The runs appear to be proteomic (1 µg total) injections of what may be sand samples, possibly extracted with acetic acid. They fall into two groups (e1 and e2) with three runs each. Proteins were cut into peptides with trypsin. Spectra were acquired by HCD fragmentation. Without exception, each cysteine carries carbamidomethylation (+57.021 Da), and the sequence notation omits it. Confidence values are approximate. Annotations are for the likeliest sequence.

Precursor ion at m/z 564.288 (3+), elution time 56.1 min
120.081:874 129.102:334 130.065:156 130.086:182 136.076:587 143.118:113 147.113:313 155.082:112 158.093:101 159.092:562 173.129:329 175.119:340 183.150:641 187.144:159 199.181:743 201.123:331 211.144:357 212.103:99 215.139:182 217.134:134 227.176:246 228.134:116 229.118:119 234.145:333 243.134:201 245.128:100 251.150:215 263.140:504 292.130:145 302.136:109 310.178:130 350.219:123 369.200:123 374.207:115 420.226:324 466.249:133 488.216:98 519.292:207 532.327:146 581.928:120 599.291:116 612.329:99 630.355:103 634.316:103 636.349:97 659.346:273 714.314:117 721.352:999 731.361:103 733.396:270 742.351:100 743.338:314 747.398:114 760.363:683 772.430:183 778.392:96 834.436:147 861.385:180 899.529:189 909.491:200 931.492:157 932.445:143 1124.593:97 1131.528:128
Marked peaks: 147.113 [y1]; 234.145 [y2]; 420.226 [y3]; 519.292 [y4]; 634.316 [y5]; 721.352 [y6]; 834.436 [y7]; 931.492 [y8]; 466.249 [y8(2+)]; 211.144 [b2]; 374.207 [b3]; 760.363 [b7]; 129.102 [y1-18]; 130.086 [y1-17]; 742.351 [b7-18]; 743.338 [b7-17]; 183.150 [a2]; 173.129 [int. IS-28]; 201.123 [int. IS]; 212.103 [int. NP]; 292.130 [int. YQ]; 302.136 [int. SDV]; 488.216 [int. SDVW]; 136.076 [imm. Y]; 159.092 [imm. W]
Best candidate: PLYQGSNPISDVWSK
P(correct): 0.99
Modifications: none
Elemental formula: C77H115N19O24
Intensity explained: 50%
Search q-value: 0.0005
Observed mass: 1689.842 Da